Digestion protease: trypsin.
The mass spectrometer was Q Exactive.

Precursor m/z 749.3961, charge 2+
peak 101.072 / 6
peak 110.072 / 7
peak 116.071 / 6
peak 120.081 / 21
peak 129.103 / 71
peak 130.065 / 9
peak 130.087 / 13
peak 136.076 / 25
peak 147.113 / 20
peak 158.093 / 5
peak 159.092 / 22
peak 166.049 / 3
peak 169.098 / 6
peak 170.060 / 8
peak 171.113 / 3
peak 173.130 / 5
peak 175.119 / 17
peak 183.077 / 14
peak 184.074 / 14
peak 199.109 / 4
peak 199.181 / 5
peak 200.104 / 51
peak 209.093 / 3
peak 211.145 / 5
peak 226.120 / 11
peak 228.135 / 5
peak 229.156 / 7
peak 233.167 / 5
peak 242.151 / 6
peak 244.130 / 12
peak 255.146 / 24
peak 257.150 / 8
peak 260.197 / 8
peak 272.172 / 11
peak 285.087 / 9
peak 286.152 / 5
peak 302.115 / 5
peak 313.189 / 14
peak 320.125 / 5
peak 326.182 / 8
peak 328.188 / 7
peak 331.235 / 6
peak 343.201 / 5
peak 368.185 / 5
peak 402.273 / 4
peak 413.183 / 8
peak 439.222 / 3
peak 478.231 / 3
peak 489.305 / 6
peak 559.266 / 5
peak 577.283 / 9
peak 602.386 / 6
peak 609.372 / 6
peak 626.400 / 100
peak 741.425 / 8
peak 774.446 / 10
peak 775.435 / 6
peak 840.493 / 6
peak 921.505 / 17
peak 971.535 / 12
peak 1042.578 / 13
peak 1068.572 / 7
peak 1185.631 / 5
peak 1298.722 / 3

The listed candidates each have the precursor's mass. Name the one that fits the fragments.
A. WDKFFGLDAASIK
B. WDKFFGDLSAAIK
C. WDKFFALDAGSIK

Choice B, WDKFFGDLSAAIK. Matched ions (b and y): 8 for A, 11 for B and 7 for C.

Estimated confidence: 0.90
Fragment assignments:
mz,ion
147.113,y1
260.197,y2
331.235,y3
402.273,y4
489.305,y5
602.386,y6
774.446,y8
921.505,y9
1068.572,y10
302.115,b2
577.283,b4
129.103,y1-H2O
130.087,y1-NH3
413.183,b3-NH3
559.266,b4-H2O
320.125,int FGD
343.201,int LSAA
120.081,immonium F
159.092,immonium W